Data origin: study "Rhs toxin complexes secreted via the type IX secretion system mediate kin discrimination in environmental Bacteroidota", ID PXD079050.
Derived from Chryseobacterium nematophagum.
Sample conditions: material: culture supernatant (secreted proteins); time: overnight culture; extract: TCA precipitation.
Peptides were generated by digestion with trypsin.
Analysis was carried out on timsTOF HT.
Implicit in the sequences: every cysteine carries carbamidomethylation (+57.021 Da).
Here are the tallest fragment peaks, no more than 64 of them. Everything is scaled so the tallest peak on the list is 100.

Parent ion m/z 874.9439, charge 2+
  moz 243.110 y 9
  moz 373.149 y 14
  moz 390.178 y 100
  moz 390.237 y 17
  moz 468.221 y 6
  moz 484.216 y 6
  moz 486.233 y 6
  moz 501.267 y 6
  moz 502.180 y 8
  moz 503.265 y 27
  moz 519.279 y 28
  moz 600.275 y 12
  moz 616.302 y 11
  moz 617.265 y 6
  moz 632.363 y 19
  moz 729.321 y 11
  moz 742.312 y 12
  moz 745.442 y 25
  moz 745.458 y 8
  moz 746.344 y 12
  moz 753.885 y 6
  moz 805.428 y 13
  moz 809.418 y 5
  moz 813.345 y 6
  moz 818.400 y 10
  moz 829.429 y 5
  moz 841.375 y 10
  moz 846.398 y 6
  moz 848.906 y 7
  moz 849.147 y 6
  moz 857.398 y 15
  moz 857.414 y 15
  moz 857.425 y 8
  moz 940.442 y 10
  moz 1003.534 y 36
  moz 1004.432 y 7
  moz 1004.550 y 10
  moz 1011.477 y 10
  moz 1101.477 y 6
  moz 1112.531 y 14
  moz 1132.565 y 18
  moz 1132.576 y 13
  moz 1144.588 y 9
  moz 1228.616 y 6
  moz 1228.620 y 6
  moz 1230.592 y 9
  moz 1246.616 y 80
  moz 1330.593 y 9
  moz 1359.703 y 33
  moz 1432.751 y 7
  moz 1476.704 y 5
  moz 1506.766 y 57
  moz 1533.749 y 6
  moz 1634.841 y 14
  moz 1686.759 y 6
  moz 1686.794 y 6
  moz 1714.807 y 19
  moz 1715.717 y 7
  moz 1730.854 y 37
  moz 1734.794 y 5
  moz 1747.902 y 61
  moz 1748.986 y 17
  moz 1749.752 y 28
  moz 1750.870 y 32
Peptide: NQFINEEELLETAAK (near certain, 99%)
Modified residues: none
Explained intensity: 54%
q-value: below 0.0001
Stretches of unproven order: T12-K15
Peak assignments:
243.110	b2+
373.149	b3-NH3+
390.178	b3+
390.237	y4+
486.233	b4-NH3+
501.267	y5-H2O+
502.180	int NEEE
503.265	b4+
519.279	y5+
600.275	b5-NH3+
632.363	y6+
729.321	b6-NH3+
745.442	y7+
746.344	b6+
753.885	y13++
809.418	y14-NH3++
1003.534	y9+
1004.432	b8+
1132.576	y10+
1228.616	y11-H2O+
1230.592	b10+
1246.616	y11+
1359.703	y12+
1506.766	y13+
1634.841	y14+